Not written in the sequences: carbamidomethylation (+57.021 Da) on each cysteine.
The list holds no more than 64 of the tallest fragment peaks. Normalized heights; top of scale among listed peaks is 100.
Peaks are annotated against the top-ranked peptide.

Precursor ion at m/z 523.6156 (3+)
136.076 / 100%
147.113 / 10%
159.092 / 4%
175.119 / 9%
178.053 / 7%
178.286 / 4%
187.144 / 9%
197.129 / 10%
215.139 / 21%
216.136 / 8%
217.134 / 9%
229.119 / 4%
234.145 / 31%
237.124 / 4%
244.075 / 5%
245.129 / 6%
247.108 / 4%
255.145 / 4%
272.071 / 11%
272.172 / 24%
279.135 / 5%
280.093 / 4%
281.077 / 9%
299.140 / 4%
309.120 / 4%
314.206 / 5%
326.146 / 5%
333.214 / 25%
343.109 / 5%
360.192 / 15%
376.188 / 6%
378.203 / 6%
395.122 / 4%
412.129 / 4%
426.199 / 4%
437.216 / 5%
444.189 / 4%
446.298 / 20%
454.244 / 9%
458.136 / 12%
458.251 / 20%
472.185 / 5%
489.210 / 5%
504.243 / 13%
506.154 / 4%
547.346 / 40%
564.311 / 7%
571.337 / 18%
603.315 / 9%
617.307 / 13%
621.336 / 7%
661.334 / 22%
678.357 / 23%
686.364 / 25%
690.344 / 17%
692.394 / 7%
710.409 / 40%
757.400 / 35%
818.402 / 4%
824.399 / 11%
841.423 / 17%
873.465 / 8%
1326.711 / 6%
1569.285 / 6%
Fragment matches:
147.113,y1 +K
234.145,y2 +S
333.214,y3 +V
446.298,y4 +L
547.346,y5 +T
710.409,y6 +Y
1326.711,y12
216.136,y2-18
692.394,y6-18
564.311,b5-18
621.336,b6-18
678.357,b7-18
841.423,b8-18
215.139,a2
314.206,int(TLV)
326.146,int(PNGG)
360.192,int(YTL-18)
378.203,int(YTL)
489.210,int(PNGGY)
136.076,immonium Y
Ranking:
1. EIKPNGGYYTLVSK	secure, 99%
Intensity explained: 49%; Bond coverage: 7 of 13; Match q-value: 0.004; Protein: Melanoma-associated antigen B4 (Mageb4, A2A9R3); Residues: 170-183; Order not shown by the fragments: E1-I2, K3-Y8

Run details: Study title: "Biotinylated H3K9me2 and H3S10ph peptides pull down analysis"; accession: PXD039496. Sampled organism(s): Mus musculus. Recorded for this sample: strain: EGFP-SSC cell line; material: spermatogonial stem cell lysate; time: 48 h differentiation co-culture; extract: biotin-streptavidin peptide pull-down, on-bead digest. The digestion used trypsin. Analysis was carried out on Orbitrap Fusion Lumos. Peaks come from MaxQuant's processed lists, in which most multiply charged fragments are given as 1+.